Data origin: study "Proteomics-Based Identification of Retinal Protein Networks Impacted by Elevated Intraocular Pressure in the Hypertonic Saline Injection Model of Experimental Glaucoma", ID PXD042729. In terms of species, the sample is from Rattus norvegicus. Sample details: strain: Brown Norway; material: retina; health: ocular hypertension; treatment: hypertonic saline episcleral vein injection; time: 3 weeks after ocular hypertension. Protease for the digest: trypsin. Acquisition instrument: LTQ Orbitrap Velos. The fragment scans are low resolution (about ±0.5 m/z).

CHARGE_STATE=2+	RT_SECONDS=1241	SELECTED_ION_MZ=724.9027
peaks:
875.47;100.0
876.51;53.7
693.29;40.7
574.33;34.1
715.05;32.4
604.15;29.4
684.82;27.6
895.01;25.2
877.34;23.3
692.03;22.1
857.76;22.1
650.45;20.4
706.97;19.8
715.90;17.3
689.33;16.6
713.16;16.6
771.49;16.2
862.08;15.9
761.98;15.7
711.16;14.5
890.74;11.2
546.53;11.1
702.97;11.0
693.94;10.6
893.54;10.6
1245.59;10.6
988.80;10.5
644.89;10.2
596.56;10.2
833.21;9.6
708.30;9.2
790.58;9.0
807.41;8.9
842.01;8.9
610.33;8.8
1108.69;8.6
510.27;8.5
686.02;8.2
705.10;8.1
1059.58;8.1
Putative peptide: LEM(+15.99)ALPQPVLHGK, 99%
Chemical formula: C65H109N17O18S
Precursor error: +3.5 ppm
Intensity explained: 36%
Cleavages seen: 7 of 12
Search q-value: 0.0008
Precursor neutral mass: 1447.791 Da
Order not shown by the fragments: L1-E2, P6-Q7, P8-L10, G12-K13
Labelled peaks:
mz,ion
875.47,y8
876.51,y8+i
574.33,b5
604.15,y11^2
650.45,y6
1245.59,b11
988.80,y9
1108.69,b10
1059.58,y10